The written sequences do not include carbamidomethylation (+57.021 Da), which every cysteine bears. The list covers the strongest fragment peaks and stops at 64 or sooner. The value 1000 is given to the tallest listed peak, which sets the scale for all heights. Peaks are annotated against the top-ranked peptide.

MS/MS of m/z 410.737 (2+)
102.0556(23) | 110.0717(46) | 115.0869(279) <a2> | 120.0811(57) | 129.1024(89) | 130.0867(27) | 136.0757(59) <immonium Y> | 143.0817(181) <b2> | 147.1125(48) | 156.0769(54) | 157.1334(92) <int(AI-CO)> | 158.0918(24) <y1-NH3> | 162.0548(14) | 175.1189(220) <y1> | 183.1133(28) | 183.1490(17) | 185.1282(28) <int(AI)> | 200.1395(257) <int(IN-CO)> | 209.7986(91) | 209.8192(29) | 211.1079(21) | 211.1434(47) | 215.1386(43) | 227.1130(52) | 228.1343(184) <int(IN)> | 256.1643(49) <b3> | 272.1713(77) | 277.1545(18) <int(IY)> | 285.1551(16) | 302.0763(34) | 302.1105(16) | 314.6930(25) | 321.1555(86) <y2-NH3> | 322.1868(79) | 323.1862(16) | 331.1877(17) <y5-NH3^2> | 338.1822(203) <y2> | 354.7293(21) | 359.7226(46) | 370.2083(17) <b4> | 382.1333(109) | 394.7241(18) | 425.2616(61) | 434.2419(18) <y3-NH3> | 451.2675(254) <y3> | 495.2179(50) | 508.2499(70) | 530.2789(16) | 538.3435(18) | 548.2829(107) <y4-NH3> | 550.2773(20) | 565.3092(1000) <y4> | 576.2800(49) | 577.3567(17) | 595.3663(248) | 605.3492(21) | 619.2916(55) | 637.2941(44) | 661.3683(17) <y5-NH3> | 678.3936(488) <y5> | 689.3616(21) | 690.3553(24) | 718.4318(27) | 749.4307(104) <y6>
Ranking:
- AAINIYR - 99%
PTMs: none
Chemical formula: C37H61N11O10
Theoretical neutral mass: 819.4603 Da
Share of listed intensity explained: 66%
Bonds covered: 6 of 6
Neutral mass: 819.459 Da

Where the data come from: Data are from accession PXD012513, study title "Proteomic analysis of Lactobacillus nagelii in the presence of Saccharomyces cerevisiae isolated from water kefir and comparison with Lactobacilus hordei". Label-free proteomics of water kefir lactic acid bacteria (Lactobacillus nagelii and Lactobacillus hordei) grown alone or in co-culture with Saccharomyces cerevisiae, to predict metabolic exchange between bacteria and yeast. Cultures were grown in water kefir medium for 10 h in triplicate; this dataset holds a single-culture L. hordei run. The sample: organism: Liquorilactobacillus hordei; strain: TMW 1.1822; material: whole culture cells; treatment: none (single culture); time: 10 hour; medium: water kefir medium. Proteins were subjected to digestion with trypsin. Spectra were acquired by HCD fragmentation; the instrument was Q Exactive HF.